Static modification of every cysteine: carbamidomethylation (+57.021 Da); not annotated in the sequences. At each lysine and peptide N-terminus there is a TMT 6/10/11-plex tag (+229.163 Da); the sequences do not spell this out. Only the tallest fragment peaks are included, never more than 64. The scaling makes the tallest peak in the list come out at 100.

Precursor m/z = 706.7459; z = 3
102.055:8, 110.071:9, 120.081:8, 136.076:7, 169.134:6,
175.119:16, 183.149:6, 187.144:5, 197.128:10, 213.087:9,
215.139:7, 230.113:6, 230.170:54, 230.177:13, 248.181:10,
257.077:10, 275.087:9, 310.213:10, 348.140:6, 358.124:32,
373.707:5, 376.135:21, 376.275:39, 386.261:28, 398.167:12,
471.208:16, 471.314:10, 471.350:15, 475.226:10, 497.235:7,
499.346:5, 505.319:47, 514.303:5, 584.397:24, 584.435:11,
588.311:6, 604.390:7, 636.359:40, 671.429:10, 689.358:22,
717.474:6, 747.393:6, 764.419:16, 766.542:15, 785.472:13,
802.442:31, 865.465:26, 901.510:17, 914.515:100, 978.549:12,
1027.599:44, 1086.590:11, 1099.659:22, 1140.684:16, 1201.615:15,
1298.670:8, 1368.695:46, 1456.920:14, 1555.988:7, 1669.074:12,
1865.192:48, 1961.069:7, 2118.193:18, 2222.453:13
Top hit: QLLSNELLLTQMEK (99%)
PTMs: only the fixed ones
Elemental formula: C88[13C]8H166N20[15N]2O28S
Calculated monoisotopic mass: 2117.2172 Da
Intensity explained: 42%
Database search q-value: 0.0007
Protein match: Exportin-5 (XPO5, Q9HAV4)
Residues: 632-645
Organism: Homo sapiens
Labelled peaks:
- 102.055: imm E
- 230.170: intact tag
- 373.707: y4-H2O++
- 376.275: y1
- 471.314: b2
- 505.319: y2
- 584.397: b3
- 636.359: y3
- 671.429: b4
- 747.393: y4-NH3
- 764.419: y4
- 785.472: b5
- 865.465: y5
- 914.515: b6
- 978.549: y6
- 1027.599: b7
- 1140.684: b8

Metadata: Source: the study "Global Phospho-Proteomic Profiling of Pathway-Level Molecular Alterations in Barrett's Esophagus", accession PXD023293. This one is from Homo sapiens. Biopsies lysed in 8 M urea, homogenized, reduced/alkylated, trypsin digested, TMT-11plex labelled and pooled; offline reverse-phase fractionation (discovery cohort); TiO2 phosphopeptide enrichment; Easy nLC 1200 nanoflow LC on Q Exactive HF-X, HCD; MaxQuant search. Recorded for this sample: material: esophageal biopsy; multiplexed: Barrett's esophagus, paired adjacent normal and non-Barrett's control biopsies. Enzyme: trypsin. Mass spectrometer: Q Exactive HF-X. Processing: isotope clusters collapsed and converted to charge 1; other peaks left as measured.